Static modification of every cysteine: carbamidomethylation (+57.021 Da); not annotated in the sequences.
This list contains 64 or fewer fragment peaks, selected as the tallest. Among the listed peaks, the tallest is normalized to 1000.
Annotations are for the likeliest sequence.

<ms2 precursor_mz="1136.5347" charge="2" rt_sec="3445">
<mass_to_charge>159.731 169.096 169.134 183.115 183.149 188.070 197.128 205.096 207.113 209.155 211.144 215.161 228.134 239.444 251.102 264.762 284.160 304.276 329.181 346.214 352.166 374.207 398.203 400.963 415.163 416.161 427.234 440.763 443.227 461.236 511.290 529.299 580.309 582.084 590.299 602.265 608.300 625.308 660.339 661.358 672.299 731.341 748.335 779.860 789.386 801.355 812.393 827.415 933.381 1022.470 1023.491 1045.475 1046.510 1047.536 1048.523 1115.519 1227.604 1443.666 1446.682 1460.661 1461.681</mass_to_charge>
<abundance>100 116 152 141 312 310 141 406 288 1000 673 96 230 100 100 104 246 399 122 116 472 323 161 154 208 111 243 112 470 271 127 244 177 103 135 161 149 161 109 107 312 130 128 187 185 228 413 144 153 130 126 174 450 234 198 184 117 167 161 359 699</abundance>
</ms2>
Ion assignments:
ion	m/z
y1+ +W	205.096
y2+ +F	352.166
y4+ +YS	602.265
y6+ +PL	812.393
b5+	529.299
b6+ +M	660.339
b7+ +E	789.386
b9+ +KE	1046.510
b13+	1460.661
b3-H2O+	284.160
b4-H2O+	398.203
b5-H2O+	511.290
b13-NH3+	1443.666
internal-TIN	329.181
internal-PLY	374.207
internal-PDMA	415.163
Peptide: STINLMEKEPDMAPLYSFW
Reliability: 0.90
Modified residues: none; Theoretical neutral mass: 2271.0592 Da; Error: -1.9 ppm; Matched intensity: 30%; Bond coverage: 8 of 18; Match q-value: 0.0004; Source protein: Dihydropteroate synthase (TGGT1_259550, A0A125YWG2)

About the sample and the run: The material is from Toxoplasma gondii GT1. Tachyzoite lysates immunoprecipitated with anti-HA (Protein A beads); inputs urea/trypsin digested, IPs digested with iST kit (Trypsin/LysC); nanoLC C18 90 min gradient on Q Exactive HF, DDA top20 HCD. The sample: material: tachyzoites. Digestion: trypsin.